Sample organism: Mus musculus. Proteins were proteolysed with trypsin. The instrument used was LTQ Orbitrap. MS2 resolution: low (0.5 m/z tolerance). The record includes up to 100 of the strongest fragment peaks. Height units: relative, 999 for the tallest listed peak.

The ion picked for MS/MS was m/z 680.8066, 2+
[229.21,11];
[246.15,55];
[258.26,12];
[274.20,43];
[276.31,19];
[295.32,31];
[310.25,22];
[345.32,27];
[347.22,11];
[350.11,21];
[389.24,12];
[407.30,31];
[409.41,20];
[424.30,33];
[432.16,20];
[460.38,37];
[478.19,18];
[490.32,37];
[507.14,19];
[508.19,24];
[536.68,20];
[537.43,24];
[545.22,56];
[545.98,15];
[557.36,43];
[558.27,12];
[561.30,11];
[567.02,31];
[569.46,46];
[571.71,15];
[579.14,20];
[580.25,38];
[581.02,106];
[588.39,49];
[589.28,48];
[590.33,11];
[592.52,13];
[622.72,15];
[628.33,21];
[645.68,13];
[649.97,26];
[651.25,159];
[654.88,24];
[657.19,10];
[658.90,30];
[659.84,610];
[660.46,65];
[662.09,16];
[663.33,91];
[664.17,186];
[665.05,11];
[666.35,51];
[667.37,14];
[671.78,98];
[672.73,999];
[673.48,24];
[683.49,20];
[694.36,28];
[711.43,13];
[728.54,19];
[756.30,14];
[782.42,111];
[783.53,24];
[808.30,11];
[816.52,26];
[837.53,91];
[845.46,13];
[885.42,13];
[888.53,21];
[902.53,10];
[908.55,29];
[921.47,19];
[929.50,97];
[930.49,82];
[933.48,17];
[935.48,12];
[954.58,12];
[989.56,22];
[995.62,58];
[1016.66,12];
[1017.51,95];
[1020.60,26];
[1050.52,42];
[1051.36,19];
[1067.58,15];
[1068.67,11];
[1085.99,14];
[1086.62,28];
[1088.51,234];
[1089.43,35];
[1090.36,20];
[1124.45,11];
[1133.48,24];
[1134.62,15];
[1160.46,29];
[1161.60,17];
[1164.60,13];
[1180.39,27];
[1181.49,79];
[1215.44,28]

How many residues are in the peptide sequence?
The peptide is 11 residues long.

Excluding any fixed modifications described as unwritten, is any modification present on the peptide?
Yep: carbamidomethylation on C4, carbamidomethylation on C8 and a heavy SILAC label on R11.

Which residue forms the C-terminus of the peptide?
That is arginine (R).

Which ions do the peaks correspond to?
prec-NH3²⁺ 672.73
y6 782.42
y9²⁺ 581.02
prec-H2O²⁺ 671.78
y7 929.50
b6-H2O 660.46
y5-NH3 666.35
y4 569.46
y9 1160.46
b10 1180.39
y6+i 783.53
y2 310.25
y5 683.49
y9+i 1161.60
y5-NH3+i 667.37

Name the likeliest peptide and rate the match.
AEAC[Carbamidomethyl]FVNC[Carbamidomethyl]VER[Label:13C(6)]
Certainty: 99%